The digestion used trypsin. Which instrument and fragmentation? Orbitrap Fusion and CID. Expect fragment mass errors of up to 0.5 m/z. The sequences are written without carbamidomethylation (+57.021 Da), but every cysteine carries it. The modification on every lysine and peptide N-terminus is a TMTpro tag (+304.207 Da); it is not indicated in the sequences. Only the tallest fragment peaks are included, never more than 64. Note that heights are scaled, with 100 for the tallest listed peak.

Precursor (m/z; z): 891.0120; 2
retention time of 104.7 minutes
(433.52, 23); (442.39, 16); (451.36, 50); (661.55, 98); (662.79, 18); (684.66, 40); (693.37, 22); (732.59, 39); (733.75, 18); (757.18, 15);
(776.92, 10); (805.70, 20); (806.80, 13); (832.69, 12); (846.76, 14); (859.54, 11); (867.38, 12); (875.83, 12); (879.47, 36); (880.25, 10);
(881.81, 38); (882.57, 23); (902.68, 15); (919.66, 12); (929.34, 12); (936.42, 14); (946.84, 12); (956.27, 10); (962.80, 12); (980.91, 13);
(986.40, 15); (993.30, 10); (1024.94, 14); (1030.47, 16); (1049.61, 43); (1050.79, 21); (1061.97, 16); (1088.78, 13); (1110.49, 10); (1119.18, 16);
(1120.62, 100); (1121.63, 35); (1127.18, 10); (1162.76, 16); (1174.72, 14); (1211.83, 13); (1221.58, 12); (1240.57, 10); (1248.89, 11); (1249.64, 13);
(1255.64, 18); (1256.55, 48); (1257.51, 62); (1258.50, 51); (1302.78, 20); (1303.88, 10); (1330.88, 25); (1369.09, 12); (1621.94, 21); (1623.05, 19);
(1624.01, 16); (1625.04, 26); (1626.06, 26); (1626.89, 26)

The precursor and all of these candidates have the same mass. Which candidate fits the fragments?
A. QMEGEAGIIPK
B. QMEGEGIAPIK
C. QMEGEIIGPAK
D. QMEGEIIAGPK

Candidate B.

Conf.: near certain, 99%
Matched peaks: y1 (451.36), y3 (661.55), y4 (732.59), y6 (902.68), y8 (1088.78), b3 (693.37), b5 (879.47), b6 (936.42), b7 (1049.61), b8 (1120.62), b10 (1330.88), a10 (1302.78), prec-H2O++ (881.81), y4 isotope (733.75), b7 isotope (1050.79), b8 isotope (1121.63)